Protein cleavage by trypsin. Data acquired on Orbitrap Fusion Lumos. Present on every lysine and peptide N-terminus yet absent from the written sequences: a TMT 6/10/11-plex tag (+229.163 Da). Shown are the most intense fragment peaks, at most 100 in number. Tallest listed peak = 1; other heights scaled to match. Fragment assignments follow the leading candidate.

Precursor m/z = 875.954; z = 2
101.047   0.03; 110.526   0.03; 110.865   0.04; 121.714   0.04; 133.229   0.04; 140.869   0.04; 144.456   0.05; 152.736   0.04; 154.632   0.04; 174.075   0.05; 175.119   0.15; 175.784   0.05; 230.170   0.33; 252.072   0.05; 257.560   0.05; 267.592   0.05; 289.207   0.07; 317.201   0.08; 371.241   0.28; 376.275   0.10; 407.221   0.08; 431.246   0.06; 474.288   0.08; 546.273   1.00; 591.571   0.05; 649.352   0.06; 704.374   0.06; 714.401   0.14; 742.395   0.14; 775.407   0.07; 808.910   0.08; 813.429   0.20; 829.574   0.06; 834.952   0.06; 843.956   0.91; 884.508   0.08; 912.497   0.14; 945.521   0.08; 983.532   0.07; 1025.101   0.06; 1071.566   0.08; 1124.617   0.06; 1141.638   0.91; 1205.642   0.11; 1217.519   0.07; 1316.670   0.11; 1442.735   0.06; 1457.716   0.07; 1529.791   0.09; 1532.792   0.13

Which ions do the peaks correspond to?
y1 +R (175.119), y11 (1205.642), b1 +S (317.201), b2 +N (431.246), b3 +D (546.273), b5 +PV (742.395), b6 +A (813.429), b7 +V (912.497), b8 +A (983.532), b11 +FAD (1316.670), y3-CH4SO (371.241), y6-CH4SO (704.374), y7-CH4SO (775.407), y9-CH4SO (945.521), y11-CH4SO (1141.638), a1 (289.207), a5 (714.401), a7 (884.508), precursor-CH4SO++ (843.956), cleaved tag (230.170)

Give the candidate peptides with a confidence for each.
SNDPVAVAFADM[Oxidation]LR
Reliability: 0.99

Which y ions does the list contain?
y1 and y11.

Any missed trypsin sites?
No missed sites.